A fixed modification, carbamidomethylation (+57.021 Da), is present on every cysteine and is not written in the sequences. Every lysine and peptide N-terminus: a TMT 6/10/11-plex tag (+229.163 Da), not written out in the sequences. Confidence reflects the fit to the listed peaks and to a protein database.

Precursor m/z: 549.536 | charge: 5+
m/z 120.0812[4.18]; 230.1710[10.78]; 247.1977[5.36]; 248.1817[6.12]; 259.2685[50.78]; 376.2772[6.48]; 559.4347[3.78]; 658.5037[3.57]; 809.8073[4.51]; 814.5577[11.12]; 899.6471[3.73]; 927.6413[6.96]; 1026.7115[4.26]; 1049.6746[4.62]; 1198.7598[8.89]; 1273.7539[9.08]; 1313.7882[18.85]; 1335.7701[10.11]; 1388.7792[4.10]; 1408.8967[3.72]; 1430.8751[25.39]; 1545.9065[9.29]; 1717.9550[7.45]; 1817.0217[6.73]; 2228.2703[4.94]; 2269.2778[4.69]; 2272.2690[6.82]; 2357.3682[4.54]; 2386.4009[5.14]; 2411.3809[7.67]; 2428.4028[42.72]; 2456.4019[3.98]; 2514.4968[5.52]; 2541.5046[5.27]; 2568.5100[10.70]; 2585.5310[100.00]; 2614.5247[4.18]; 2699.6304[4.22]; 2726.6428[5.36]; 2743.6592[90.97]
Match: KVQLVGDDLFVTNTKK with a sodium ion in place of a proton (+21.982 Da) (unlocalised)
Estimated probability: 40%
Other candidates: something unlisted (60%)
Peak annotations: 376.28 y1, 1049.67 y5, 1408.90 y8, 1545.91 y9, 1717.96 y11, 1817.02 y12, 814.56 b3, 927.64 b4, 1026.71 b5, 1198.76 b7, 1335.77 b8, 559.43 a1, 658.50 a2, 899.65 a4, 2743.66 precursor, 120.08 immonium F, 230.17 intact tag

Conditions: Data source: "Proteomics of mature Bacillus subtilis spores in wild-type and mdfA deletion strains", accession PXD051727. The sample comes from Bacillus subtilis PY79. Sample details: strain: PY79; material: mature spores; extract: high pH reversed-phase peptide fraction; fraction: 7. The peptides result from digestion with trypsin. The instrument in this experiment was Orbitrap Fusion.